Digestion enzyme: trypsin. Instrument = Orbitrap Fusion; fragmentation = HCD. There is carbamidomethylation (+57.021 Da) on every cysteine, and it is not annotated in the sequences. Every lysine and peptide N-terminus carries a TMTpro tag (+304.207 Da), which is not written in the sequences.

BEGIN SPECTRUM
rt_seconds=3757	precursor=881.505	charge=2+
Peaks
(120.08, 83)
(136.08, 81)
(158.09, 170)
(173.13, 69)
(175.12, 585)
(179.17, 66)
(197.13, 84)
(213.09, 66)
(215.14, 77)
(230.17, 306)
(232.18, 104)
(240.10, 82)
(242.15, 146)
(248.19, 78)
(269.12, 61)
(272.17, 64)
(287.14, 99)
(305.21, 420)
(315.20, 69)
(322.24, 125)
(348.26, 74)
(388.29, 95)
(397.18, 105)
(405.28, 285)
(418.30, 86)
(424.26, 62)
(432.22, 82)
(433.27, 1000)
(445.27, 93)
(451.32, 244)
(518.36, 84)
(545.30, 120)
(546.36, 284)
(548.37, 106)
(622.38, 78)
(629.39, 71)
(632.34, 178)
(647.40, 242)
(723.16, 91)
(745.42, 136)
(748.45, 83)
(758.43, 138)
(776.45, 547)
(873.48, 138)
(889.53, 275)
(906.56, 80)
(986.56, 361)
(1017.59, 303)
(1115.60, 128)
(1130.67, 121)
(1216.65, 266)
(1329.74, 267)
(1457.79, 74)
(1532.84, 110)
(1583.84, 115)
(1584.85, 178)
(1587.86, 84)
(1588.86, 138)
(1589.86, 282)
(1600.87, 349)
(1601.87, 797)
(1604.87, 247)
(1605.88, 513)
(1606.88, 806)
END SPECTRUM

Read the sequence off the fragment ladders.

The neutral mass calculated from the precursor m/z 881.505 and charge 2+ is 1760.995 Da.

For the y series, read from the C-terminus and start from water plus a proton (19.018):
y1 175.12: +156.10 = R
y3 432.22: +257.10 = a mass that would fit A + W, or C(+57.02) + P, or E + Q
y4 545.30: +113.08 = L/I
y5 632.34: +87.04 = S
y6 745.42: +113.08 = L/I
y7 873.48: +128.06 = Q
y8 986.56: +113.08 = L/I
y9 1115.60: +129.04 = E
y10 1216.65: +101.05 = T
y11 1329.74: +113.09 = L/I
From the last y ion up to MH+: 432.26 = Q with the terminal +304.21

From the N-terminus, the b series, with one proton (1.007) as its origin:
b1 433.27: +432.26 = Q with the terminal +304.21
b2 546.36: +113.09 = L/I
b3 647.40: +101.04 = T
b4 776.45: +129.05 = E
b5 889.53: +113.08 = L/I
b6 1017.59: +128.06 = Q
b7 1130.67: +113.08 = L/I

Together the steps give QLTELQLSL(257.10 Da)R, with each open stretch written as its mass. L is written for L/I.

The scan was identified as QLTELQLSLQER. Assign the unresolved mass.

- QE: calculated 257.101, observed 257.10
Its calculated mass is 1760.996 Da, and the precursor gives 1760.995.

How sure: very strong
Explained peaks: y1-NH3+ at 158.09 | y1+ at 175.12 | internal LT-H2O at 197.13 | internal LT at 215.14 | internal LQ at 242.15 | y2-NH3+ at 287.14 | intact tag at 305.21 | a1+ at 405.28 | y3+ at 432.22 | b1+ at 433.27 | a2+ at 518.36 | y4+ at 545.30 | b2+ at 546.36 | b3-H2O+ at 629.39 | y5+ at 632.34 | b3+ at 647.40 | y6+ at 745.42 | a4+ at 748.45 | b4-H2O+ at 758.43 | b4+ at 776.45 | y7+ at 873.48 | b5+ at 889.53 | y8+ at 986.56 | b6+ at 1017.59 | y9+ at 1115.60 | b7+ at 1130.67 | y10+ at 1216.65 | y11+ at 1329.74